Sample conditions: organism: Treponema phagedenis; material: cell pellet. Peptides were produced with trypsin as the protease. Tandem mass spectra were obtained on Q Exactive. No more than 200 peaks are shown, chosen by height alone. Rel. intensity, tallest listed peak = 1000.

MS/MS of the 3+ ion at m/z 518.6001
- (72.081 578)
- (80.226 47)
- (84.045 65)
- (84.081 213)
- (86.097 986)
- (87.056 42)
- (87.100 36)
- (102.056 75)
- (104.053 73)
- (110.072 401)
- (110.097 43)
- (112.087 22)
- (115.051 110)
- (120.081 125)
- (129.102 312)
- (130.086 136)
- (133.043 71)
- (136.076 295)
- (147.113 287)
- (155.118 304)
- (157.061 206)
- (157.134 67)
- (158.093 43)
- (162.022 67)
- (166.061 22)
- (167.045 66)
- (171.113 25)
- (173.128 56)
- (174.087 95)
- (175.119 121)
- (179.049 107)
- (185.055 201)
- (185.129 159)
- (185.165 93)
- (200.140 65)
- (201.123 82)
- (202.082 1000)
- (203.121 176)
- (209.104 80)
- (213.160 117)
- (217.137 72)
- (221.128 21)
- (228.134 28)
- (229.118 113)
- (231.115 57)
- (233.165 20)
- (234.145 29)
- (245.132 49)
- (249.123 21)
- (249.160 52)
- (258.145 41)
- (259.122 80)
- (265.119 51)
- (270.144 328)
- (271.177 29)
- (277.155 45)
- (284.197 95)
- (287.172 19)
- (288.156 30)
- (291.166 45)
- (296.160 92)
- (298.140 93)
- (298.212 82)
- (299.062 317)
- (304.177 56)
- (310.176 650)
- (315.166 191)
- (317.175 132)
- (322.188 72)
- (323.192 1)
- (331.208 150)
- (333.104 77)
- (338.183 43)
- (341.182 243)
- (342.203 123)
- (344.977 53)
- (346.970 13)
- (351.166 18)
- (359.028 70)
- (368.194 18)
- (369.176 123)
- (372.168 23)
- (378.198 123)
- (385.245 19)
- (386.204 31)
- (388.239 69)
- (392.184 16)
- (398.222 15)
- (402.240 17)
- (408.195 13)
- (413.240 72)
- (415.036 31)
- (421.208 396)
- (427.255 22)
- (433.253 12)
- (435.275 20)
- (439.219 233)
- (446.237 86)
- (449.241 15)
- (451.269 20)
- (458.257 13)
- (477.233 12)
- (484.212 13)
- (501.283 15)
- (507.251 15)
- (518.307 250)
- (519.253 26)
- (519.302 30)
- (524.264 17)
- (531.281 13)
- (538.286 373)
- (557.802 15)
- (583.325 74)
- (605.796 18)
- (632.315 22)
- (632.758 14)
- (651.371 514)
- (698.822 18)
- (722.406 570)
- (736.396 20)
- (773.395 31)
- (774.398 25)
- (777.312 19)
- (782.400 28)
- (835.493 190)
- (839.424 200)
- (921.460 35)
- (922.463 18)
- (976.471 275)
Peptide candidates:
1) VMLYAHGGSFISGSK	firm, 99%
PTMs: none; Formula: C70H108N18O20S; Calculated monoisotopic mass: 1552.7708 Da; Matched intensity: 30%; Bond coverage: 10 of 14; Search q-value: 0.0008; Observed mass: 1552.778 Da; Order not shown by the fragments: V1-M2, G8-I11
Matched peaks: 147.113 (y1 +K), 234.145 (y2 +S), 291.166 (y3 +G), 378.198 (y4 +S), 782.400 (y8), 839.424 (y9 +G), 976.471 (y10 +H), 524.264 (y11++ +A), 605.796 (y12++ +Y), 231.115 (b2 +VM), 632.315 (b12++), 129.102 (y1-H2O), 130.086 (y1-NH3), 203.121 (a2), 258.145 (internal ISG), 372.168 (internal YAH), 408.195 (internal MLY), 72.081 (imm V), 84.081 (imm K-NH3), 86.097 (imm L/I), 104.053 (imm M), 110.072 (imm H), 120.081 (imm F), 136.076 (imm Y), 87.100 (imm L/I isotope)
Likely co-fragmented peptide: SNLALVEYK (2+), giving 202.082 (b2), 310.176 (y2), 315.166 (b3), 386.204 (b4), 439.219 (y3), 538.286 (y4), 651.371 (y5), 722.406 (y6), 835.493 (y7)